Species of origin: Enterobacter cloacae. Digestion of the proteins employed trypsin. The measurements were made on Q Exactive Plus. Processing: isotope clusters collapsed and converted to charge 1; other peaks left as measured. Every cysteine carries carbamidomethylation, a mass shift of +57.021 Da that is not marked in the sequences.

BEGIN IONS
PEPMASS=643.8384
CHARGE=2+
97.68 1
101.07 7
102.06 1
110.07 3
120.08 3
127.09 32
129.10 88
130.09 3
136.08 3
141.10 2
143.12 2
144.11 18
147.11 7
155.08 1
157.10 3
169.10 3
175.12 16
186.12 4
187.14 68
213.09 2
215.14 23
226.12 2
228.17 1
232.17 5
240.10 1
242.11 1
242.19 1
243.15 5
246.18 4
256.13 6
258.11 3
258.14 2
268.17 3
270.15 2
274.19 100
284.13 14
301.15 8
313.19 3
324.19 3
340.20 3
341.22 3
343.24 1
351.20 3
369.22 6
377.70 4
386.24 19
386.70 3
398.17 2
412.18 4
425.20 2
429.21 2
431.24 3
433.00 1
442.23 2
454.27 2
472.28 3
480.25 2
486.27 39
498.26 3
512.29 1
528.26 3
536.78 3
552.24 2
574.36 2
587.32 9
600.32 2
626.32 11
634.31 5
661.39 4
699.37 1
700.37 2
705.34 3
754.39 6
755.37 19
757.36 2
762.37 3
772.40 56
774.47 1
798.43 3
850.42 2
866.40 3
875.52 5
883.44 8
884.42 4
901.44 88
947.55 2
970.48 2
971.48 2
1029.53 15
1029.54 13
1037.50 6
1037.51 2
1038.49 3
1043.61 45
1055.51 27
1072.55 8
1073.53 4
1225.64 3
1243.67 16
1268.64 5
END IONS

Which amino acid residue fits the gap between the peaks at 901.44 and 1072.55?
With a residue mass of 171.10, lysine (K) with carbamylation matches the gap of 171.11.

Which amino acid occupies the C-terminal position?
Residue: arginine (R).

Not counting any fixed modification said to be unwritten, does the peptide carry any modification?
The answer is yes: carbamylation on K3.

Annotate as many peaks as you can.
[(175.12, "y1 +R"), (274.19, "y2 +V"), (486.27, "y4 +PD"), (587.32, "y5 +T"), (772.40, "y7 +QG"), (386.70, "y7 2+"), (901.44, "y8 +E"), (1072.55, "y9 +K(carb)"), (536.78, "y9 2+"), (215.14, "b2 +TL"), (386.24, "b3 +K(carb)"), (700.37, "b6 +EQG"), (754.39, "y7-H2O"), (755.37, "y7-NH3"), (377.70, "y7-H2O 2+"), (883.44, "y8-H2O"), (884.42, "y8-NH3"), (1055.51, "y9-NH3"), (528.26, "y9-NH3 2+"), (369.22, "b3-NH3"), (498.26, "b4-NH3"), (626.32, "b5-NH3"), (187.14, "a2"), (213.09, "PD internal"), (240.10, "EQ-H2O internal"), (256.13, "GTP internal"), (258.11, "EQ internal"), (301.15, "K(carb)E internal"), (429.21, "K(carb)EQ internal"), (101.07, "imm. Q"), (102.06, "imm. E")]

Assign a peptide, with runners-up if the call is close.
  TLK(carb)EQGTPDVR [90%]